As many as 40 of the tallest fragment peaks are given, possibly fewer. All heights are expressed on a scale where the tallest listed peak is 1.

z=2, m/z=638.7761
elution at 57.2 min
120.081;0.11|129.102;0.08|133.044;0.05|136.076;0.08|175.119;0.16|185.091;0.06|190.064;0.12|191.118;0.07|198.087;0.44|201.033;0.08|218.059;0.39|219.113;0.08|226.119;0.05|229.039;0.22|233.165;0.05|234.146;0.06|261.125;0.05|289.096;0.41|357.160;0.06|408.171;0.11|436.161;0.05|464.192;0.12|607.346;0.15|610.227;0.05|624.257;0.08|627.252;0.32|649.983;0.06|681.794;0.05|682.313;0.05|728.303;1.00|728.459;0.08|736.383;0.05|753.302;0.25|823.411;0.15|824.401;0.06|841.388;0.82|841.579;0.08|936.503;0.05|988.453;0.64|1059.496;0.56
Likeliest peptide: GC[+57.0215]AFLTYC[+57.0215]ER
Chance of being right: 99%
Not ruled out: nothing close
Mods: carbamidomethylation on C2 and carbamidomethylation on C8
Precursor error: +0.0 ppm
Explained intensity: 70%
Backbone bonds with an ion: 7 of 9
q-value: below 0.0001
Species: Homo sapiens
Matched peaks: 120.081 immonium F; 133.044 immonium C(cam); 136.076 immonium Y; 175.119 y1; 190.064 a2; 191.118 int AF-CO; 218.059 b2; 219.113 int AF; 289.096 b3; 408.171 a4; 436.161 b4; 464.192 y3; 610.227 y4-NH3; 627.252 y4; 728.303 y5; 841.388 y6; 988.453 y7; 1059.496 y8

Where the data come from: The sample was prepared from Homo sapiens. Experimental condition: material: frontal cortex; clinical group: Alzheimer's disease. Digestion enzyme: trypsin. Acquisition: HCD on Orbitrap Eclipse.